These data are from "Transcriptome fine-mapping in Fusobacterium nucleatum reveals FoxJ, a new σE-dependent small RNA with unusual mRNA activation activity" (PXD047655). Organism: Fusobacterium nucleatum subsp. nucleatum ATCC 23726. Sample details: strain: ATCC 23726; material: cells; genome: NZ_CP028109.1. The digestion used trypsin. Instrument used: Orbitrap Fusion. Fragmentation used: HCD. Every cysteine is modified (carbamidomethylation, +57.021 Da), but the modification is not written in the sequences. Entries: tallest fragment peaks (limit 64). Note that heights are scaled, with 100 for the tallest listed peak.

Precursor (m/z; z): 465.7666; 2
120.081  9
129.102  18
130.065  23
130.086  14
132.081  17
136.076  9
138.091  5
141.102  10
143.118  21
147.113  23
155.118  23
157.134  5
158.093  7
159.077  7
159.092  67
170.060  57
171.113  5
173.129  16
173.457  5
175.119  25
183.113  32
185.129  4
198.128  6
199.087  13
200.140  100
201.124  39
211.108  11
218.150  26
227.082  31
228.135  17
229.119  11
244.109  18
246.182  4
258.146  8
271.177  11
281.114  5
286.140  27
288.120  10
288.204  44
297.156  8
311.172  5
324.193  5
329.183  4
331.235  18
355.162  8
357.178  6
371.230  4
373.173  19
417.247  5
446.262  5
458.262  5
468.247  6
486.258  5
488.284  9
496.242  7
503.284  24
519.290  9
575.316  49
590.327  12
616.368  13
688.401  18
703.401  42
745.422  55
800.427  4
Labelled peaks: 147.113 y1 +K; 218.150 y2 +A; 331.235 y3 +L; 446.262 y4 +D; 503.284 y5 +G; 616.368 y6 +L; 703.401 y7 +S; 228.135 b2 +NL; 129.102 y1-18; 130.086 y1-17; 201.124 y2-17; 486.258 y5-17; 211.108 b2-17; 297.156 b3-18; 468.247 b5-17; 200.140 a2; 258.146 internal-SLG; 286.140 internal-LGD; 357.178 internal-GDLA; 371.230 internal-LSLG; 373.173 internal-SLGD
Peptide call: NLSLGDLAK, 99%
Molecular formula: C40H71N11O14; Theoretical neutral mass: 929.5182 Da; Matched intensity: 38%; Cleavages seen: 7 of 8; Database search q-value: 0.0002; Organism: Fusobacterium nucleatum; Observed mass: 929.519 Da; Stretches of unproven order: N1-L2
Apparently also in the isolation window: WGISAEIR [z=2] - 175.119 y1; 244.109 b2; 288.204 y2; 417.247 y3; 488.284 y4; 575.316 y5; 688.401 y6; 745.422 y7